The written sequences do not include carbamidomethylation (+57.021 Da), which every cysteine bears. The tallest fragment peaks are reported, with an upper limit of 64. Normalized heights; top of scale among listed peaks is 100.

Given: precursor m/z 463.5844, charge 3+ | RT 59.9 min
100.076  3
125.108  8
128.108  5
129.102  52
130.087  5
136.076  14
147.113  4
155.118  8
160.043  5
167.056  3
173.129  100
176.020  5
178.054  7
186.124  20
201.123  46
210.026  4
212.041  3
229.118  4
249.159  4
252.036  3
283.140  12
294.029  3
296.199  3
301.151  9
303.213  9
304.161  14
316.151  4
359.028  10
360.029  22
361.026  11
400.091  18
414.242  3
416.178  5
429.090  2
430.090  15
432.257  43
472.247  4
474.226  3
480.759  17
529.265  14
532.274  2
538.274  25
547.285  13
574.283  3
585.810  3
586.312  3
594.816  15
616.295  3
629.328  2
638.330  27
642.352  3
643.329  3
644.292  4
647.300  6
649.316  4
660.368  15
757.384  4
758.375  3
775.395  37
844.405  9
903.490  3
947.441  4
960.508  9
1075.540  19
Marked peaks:
- 129.102: y1-H2O
- 130.087: y1-NH3
- 147.113: y1
- 173.129: a2
- 186.124: int GK
- 201.123: b2
- 229.118: int ID
- 296.199: b3-H2O
- 301.151: int DGK
- 303.213: y2
- 316.151: int SID
- 414.242: y3-H2O
- 416.178: int DGKD
- 432.257: y3
- 472.247: y8-NH3++
- 480.759: y8++
- 538.274: y9++
- 547.285: y4
- 585.810: y10-H2O++
- 586.312: y10-H2O++ isotope
- 594.816: y10++
- 629.328: y11-H2O++
- 638.330: y11++
- 642.352: y5-H2O
- 660.368: y5
- 757.384: y6-H2O
- 758.375: y6-NH3
- 775.395: y6
- 903.490: y7
- 960.508: y8
- 1075.540: y9
Shortlist:
1. LSIDGKDLDERK (0.99)
Mods: none
Elemental formula: C58H101N17O22
Mass error: +0.5 ppm
Intensity explained: 69%
Bonds covered: 11 of 11
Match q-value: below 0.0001
Protein match: Ubiquitin-like domain-containing protein (LtaPh_2522800, A0A640KJV3)
Residues: 142-153
Species: Leishmania tarentolae
Order not shown by the fragments: none

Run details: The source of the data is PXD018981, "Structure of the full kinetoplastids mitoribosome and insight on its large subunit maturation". Organisms in this study: Leishmania tarentolae and Trypanosoma cruzi cruzi. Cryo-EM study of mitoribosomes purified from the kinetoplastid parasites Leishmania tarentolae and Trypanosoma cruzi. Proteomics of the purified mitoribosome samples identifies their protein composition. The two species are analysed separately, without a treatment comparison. The digesting enzyme was trypsin. Data were collected on Q Exactive.